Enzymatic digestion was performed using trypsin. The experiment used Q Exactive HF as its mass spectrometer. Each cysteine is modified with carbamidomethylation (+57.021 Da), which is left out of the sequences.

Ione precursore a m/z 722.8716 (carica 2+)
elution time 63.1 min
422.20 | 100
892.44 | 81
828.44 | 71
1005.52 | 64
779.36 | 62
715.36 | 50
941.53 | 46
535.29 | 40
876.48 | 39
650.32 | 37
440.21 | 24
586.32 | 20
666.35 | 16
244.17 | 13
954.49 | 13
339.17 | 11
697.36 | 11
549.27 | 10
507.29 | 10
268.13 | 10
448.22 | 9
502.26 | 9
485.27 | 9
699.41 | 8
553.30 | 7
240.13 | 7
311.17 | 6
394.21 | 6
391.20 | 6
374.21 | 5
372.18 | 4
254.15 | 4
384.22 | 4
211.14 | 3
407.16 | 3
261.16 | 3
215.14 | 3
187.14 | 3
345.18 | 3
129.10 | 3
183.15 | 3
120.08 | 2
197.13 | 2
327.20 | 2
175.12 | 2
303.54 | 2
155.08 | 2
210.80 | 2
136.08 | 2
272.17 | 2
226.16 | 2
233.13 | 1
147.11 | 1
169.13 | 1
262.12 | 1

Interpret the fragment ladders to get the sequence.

For the precursor at m/z 722.8716 in charge state 2+, the neutral mass is 1443.729 Da.

y ions: C-terminus first, starting mass water plus a proton (19.018):
y1 147.11: +128.09 = K
y2 244.17: +97.06 = P
y3 391.20: +147.03 = M(+15.99)
y4 448.22: +57.02 = G
y5 549.27: +101.05 = T
y6 650.32: +101.05 = T
y7 779.36: +129.04 = E
y8 892.44: +113.08 = L/I
y9 1005.52: +113.08 = L/I
MH+ - last y ion: 439.22 = an unread stretch

b series, N-terminal residue first, counted from a proton (1.007):
b 268.13: +267.12 = an unread stretch
b 339.17: +71.04 = A
b 440.21: +101.04 = T
b 553.30: +113.09 = L/I

So far the sequence reads [267.12]ATLLETTGM(ox)PK, with masses in place of the unread parts. Read L as L or I.

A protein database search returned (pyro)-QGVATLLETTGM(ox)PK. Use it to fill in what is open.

267.12: (pyro)-QGV, 267.122 by calculation
The peptide's calculated mass is 1443.728 Da.

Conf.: confident
Identified fragments: y1-H2O 129.10; y1 147.11; internal TL-CO 187.14; internal TL-H2O 197.13; internal TL 215.14; y2-H2O 226.16; a3 240.13; y2 244.17; b3 268.13; a4 311.17; y3-CH4SO 327.20; b4 339.17; y3 391.20; internal TTGM(ox) 407.16; b5-H2O 422.20; b5 440.21; y4 448.22; y5-CH4SO 485.27; b6-H2O 535.29; y5 549.27; b6 553.30; y6-CH4SO 586.32; y6 650.32; y7-CH4SO 715.36; y7 779.36; y8-CH4SO 828.44; y8 892.44; y9-CH4SO 941.53; y9 1005.52